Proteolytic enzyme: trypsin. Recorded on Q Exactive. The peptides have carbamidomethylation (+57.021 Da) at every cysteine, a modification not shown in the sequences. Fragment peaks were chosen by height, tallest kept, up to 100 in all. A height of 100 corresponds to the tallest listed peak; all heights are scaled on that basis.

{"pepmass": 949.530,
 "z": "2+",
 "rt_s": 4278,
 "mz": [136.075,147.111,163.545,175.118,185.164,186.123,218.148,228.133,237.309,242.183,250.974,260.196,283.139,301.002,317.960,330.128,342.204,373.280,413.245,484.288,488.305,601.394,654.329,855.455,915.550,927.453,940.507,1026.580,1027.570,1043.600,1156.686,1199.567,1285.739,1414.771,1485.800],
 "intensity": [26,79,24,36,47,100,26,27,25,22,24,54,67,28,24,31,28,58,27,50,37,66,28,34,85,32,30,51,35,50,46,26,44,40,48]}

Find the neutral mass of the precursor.
The calculation (m/z − 1.00728) × 2 returns 1897.045 Da.

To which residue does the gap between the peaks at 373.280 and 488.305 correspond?
Delta = 115.025; match: aspartate (D) (residue mass 115.027).

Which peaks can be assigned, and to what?
147.111 is y1, 186.123 is internal GK, 228.133 is b2, 242.183 is y2-H2O, 260.196 is y2, 330.128 is internal AEE, 342.204 is internal LDL, 373.280 is y3, 413.245 is b4, 484.288 is b5, 488.305 is y4, 601.394 is y5, 855.455 is b8, 915.550 is y9, 1026.580 is y10-NH3, 1043.600 is y10, 1156.686 is y11, 1285.739 is y12, 1414.771 is y13, 1485.800 is y14

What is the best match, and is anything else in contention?
INGKAEEIQGGTVLDLLK [0.99]

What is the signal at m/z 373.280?
The signal at m/z 373.280 is annotated y3: the last 3 residues (LLK), charge 1+.